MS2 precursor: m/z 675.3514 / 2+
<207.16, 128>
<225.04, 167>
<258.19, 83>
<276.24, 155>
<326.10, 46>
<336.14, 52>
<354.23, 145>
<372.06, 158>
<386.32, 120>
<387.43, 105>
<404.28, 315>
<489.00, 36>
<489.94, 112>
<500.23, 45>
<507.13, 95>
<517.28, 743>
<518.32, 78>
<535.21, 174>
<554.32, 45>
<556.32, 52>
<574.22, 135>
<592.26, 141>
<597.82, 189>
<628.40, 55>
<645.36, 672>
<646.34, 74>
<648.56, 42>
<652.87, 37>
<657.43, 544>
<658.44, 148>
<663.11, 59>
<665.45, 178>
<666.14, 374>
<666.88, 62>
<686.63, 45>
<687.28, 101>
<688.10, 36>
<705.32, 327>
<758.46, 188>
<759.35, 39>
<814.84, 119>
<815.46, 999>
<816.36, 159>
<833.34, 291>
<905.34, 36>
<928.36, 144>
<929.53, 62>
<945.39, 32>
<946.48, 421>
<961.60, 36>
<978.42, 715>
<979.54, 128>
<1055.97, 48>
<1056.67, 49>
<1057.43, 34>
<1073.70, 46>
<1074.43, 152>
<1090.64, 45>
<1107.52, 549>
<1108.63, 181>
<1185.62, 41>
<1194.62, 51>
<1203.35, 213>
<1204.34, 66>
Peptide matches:
1) (ac)-LSEYGLQLQEK, 0.85
Mods: acetylation on the N-terminus; Chemical formula: C60H96N14O21; Theoretical neutral mass: 1348.6874 Da; Intensity explained: 77%; Backbone bonds with an ion: 9 of 10; Protein: Small ribosomal subunit protein uS4 (rpsD, P21466); Taxon: Bacillus subtilis; Neutral mass: 1348.688 Da
Fragment ions: 815.46: y7, 517.28: y4, 978.42: y8, 645.36: y5, 1107.52: y9, 946.48: b8, 666.14: precursor-H2O²⁺, 705.32: b6, 404.28: y3, 833.34: b7, 597.82: y10²⁺, 758.46: y6, 1108.63: y9 13C, 535.21: b4, 225.04: b2-H2O, 372.06: b3, 276.24: y2, 1074.43: b9, 354.23: b3-H2O, 928.36: b8-H2O, 592.26: b5, 574.22: b5-H2O, 979.54: y8 13C, 489.94: y8²⁺, 687.28: b6-H2O, 507.13: a4, 258.19: y2-H2O, 518.32: y4 13C, 646.34: y5 13C, 628.40: y5-NH3, 1194.62: y10, 554.32: y9²⁺, 1090.64: y9-NH3, 500.23: y4-NH3, 1185.62: b10-H2O, 759.35: y6 13C, 961.60: y8-NH3, 688.10: b6-H2O 13C

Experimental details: The biological material was derived from Bacillus subtilis subsp. subtilis. For digestion, trypsin was used. Note that the data were acquired on LTQ Orbitrap with CID fragmentation. Expect fragment mass errors of up to 0.5 m/z.